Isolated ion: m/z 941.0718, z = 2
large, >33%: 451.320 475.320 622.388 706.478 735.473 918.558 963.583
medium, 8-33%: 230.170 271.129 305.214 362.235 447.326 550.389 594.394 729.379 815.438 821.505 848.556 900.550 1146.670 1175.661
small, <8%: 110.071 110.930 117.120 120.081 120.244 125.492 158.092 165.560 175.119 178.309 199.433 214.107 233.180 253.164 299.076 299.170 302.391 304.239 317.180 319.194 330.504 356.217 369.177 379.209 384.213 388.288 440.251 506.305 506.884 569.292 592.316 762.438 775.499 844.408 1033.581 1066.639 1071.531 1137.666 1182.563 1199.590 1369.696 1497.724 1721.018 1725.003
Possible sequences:
1) [TMTpro]-GLFIIDPN[Deamidated]GVVK[TMTpro] (99%)
Modifications: a TMTpro tag on the N-terminus, deamidation on N8 and a TMTpro tag on K12 | Molecular formula: C76[13C]14H147N15[15N]4O23 | Theoretical neutral mass: 1880.1268 Da | Mass error: +1.2 ppm | Neutral mass: 1880.129 Da
Annotated peaks: 918.558 [y6+] | 963.583 [b6+] | 622.388 [b3+] | 706.478 [y4+] | 451.320 [y1+] | 735.473 [b4+] | 475.320 [b2+] | 821.505 [y5+] | 362.235 [b1+] | 848.556 [b5+] | 550.389 [y2+] | 305.214 [cleaved tag] | 594.394 [a3+] | 447.326 [a2+] | 1146.670 [y8+] | 1175.661 [b8+] | 1033.581 [y7+] | 120.081 [Imm-F] | 369.177 [internal PN[Deamidated]GV]

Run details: The sample derives from Mus musculus. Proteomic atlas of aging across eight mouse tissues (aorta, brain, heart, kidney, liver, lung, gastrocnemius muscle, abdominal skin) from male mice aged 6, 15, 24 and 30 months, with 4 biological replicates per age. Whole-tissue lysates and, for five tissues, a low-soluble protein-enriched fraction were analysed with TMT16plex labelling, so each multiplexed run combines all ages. Sample conditions: strain: C57BL/6J; genotype: wild type; mixed in run: ages 6, 15, 24 and 30 months. The sample was digested using trypsin. The data come from Orbitrap Fusion Lumos.